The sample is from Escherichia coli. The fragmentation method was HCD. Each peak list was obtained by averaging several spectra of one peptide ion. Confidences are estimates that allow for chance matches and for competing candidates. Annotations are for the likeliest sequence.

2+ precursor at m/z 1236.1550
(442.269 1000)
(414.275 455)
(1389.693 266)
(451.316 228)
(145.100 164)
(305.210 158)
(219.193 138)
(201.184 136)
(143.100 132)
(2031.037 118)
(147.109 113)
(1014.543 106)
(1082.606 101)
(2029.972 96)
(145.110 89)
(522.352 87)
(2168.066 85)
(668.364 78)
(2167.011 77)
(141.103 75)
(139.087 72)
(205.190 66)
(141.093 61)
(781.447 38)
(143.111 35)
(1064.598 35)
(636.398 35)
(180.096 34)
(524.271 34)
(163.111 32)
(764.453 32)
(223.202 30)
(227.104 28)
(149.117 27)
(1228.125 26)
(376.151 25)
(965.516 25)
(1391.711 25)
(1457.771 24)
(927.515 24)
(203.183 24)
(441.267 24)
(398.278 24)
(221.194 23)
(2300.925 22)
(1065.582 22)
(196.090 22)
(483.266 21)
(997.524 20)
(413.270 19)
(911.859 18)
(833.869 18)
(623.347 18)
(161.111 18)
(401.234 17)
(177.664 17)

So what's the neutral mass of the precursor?
That works out to 2470.295 Da: (m/z − 1.00728) × 2.

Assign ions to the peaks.
int(PE) 227.10 | cleaved tag 305.21 | int(PYD) 376.15 | a1 414.28 | b1 442.27 | y1 451.32 | y2 522.35 | y3 636.40 | b3 668.36 | y4 764.45 | b4 781.45 | y5 927.52 | y6-NH3 997.52 | y6 1014.54 | b7-H2O 1064.60 | b7 1082.61 | y9 1389.69

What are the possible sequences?
[iTRAQ8plex]-HPEITTVPYDSYQNAK[iTRAQ8plex]
P(correct): 99%

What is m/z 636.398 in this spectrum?
The peak at m/z 636.398 is assigned to y3, which represents the last 3 residues (NAK), charge 1+.

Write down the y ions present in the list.
y1, y2, y3, y4, y5, y6 and y9.